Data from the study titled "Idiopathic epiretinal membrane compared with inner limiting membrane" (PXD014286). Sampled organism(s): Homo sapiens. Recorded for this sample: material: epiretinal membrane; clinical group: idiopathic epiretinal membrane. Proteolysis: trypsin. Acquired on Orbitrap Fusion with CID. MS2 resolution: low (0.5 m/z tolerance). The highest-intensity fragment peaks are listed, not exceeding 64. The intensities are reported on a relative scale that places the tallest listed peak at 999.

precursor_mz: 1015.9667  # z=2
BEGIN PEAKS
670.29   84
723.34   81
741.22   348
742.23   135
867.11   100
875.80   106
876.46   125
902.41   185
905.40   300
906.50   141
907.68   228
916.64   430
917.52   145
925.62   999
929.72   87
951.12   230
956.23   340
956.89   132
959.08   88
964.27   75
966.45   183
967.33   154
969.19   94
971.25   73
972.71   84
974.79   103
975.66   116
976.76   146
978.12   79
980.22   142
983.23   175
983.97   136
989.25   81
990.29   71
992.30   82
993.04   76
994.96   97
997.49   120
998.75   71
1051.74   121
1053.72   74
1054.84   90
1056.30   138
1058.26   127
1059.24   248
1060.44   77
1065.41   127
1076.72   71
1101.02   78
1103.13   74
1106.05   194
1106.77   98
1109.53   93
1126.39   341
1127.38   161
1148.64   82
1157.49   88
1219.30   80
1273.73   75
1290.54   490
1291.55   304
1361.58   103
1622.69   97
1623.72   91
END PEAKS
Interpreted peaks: y8+ at 905.40, y9+ +C(+57.02) at 1065.41, y11+ +PQ at 1290.54, y12+ +A at 1361.58, b6+ at 670.29, b7+ +A at 741.22, b9+ +PQ at 966.45, b10+ +C(+57.02) at 1126.39, b15+ at 1622.69, b17++ +QV at 925.62, b7-H2O+ at 723.34, b7+ isotope at 742.23, y8+ isotope at 906.50, b10+ isotope at 1127.38, y11+ isotope at 1291.55, b15+ isotope at 1623.72
Proposed peptide: HSQTTDAPQC(+57.02)PQGTLQVY
Reliability: 90%
PTMs: carbamidomethylation on C10; Formula: C85H131N25O31S; Precursor mass error: +1.2 ppm; Matched intensity: 40%; Backbone bonds with an ion: 6 of 17; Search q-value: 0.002; Protein match: Collagen alpha-5(IV) chain (COL4A5, P29400); Cleavage: one end was not made by the enzyme; Residues the ladder does not order: H1-D6, P8-Q9, P11-L15, Q16-V17